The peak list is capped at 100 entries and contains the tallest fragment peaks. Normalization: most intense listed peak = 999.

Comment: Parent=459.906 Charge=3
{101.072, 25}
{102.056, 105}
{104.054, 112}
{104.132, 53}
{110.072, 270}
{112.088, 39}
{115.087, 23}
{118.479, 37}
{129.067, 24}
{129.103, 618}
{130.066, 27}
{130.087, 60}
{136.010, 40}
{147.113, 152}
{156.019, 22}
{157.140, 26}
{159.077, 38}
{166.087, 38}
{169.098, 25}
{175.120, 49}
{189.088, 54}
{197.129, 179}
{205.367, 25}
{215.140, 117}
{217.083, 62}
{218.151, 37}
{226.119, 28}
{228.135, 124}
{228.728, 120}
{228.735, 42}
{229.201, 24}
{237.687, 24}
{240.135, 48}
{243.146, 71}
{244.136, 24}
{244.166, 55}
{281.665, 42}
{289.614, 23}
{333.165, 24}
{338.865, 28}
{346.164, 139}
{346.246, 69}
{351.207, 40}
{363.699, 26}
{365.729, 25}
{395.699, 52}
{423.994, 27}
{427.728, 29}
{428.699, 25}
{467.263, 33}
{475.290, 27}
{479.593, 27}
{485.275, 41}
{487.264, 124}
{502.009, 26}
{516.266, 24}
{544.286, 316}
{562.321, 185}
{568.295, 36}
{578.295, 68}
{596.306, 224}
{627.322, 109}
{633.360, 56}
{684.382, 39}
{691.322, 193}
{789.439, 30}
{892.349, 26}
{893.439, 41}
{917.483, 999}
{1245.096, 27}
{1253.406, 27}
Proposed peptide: ELNKEMASEKAK
Probability: 99%
Elemental formula: C57H100N16O21S | Explained intensity: 32% | From protein: Ribosome-binding protein 1 (Rrbp1, Q99PL5) | Location: 928-939 | Order not fixed by the main ion series: E1-L2, N3-K4, E5-M6
Fragment ions: {"a1+": 102.056, "immonium M": 104.054, "y1-H2O+": 129.103, "y1-NH3+": 130.087, "y1+": 147.113, "a2+": 215.140, "y2+": 218.151, "y5++": 281.665, "y3+": 346.246, "b4-H2O+": 467.263, "y4+": 475.290, "b4+": 485.275, "y5+": 562.321, "y10++": 568.295, "b5-H2O+": 596.306, "y6+": 633.360, "y8+": 893.439}

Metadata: Species of origin: Mus musculus. The protease here was trypsin. The mass spectrometer used for acquisition was Q Exactive HF. Note that fragments of known charge are reported as if singly charged.